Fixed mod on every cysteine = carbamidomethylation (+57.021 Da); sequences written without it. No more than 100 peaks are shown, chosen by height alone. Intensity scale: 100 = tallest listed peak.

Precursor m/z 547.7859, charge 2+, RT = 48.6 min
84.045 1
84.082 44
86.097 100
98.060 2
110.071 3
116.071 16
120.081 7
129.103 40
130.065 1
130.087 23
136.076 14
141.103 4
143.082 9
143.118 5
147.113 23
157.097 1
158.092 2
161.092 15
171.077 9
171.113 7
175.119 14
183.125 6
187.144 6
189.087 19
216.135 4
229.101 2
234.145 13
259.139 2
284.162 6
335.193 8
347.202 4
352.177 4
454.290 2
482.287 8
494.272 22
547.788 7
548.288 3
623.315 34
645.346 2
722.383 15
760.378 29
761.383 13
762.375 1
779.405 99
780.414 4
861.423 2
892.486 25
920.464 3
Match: [+26.0157]-RWIYDTSK
Certainty: very likely, 85%
PTMs: an acetaldehyde adduct on the N-terminus | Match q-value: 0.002 | Stretches of unproven order: W2-I3
Ions assigned: 147.113: y1 | 234.145: y2 | 335.193: y3 | 183.125: b1 | 482.287: b3 | 645.346: b4 | 760.378: b5 | 861.423: b6 | 129.103: y1-H2O | 130.087: y1-NH3 | 216.135: y2-H2O | 352.177: b2-NH3 | 454.290: a3 | 547.788: parent^2 | 84.082: immonium K-NH3 | 86.097: immonium L/I | 136.076: immonium Y | 548.288: parent^2 isotope | 761.383: b5 isotope

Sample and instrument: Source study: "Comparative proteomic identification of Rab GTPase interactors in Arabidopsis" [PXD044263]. Material from Arabidopsis thaliana was analysed. Sample conditions: strain: Col-0; material: roots; treatment: naphthyl acetic acid; dose: 5 µM; time: 3 days after treatment (17 days growth); medium: 0.3x Murashige and Skoog, 1% sucrose, liquid; extract: anti-GFP co-immunoprecipitation of crosslinked microsomes. enzyme=trypsin. Instrument: Q Exactive.